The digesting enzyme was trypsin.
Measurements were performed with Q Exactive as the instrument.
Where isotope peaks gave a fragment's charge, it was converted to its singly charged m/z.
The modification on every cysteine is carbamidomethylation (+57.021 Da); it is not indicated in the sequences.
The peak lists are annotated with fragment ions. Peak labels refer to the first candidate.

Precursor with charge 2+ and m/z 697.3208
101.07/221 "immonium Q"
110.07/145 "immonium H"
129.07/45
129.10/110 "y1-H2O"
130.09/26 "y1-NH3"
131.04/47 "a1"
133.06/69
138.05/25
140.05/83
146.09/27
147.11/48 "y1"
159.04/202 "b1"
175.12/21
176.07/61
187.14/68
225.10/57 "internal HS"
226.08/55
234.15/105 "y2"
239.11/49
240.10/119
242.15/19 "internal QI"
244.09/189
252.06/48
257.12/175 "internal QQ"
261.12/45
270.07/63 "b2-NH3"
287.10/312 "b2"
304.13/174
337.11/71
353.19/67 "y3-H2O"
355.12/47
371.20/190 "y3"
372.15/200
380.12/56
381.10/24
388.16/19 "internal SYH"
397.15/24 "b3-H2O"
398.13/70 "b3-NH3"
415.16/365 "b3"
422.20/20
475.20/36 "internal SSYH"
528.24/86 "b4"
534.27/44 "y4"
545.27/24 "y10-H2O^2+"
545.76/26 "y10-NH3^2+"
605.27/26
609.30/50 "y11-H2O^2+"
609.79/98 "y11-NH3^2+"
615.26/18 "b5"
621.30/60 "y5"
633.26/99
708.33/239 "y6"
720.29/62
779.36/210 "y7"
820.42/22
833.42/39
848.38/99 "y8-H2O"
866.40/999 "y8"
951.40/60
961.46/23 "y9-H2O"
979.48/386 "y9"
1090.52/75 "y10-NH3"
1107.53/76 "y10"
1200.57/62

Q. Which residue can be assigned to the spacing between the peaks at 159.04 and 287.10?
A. They sit 128.06 apart, and that matches glutamine (Q) (residue mass 128.06).

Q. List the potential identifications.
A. [Carbamyl]-DQQISASSYHSK, probability 90%

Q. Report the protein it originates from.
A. Uncharacterized protein (NEMVEDRAFT_v1g247592, A7SV43), residues 42 to 53.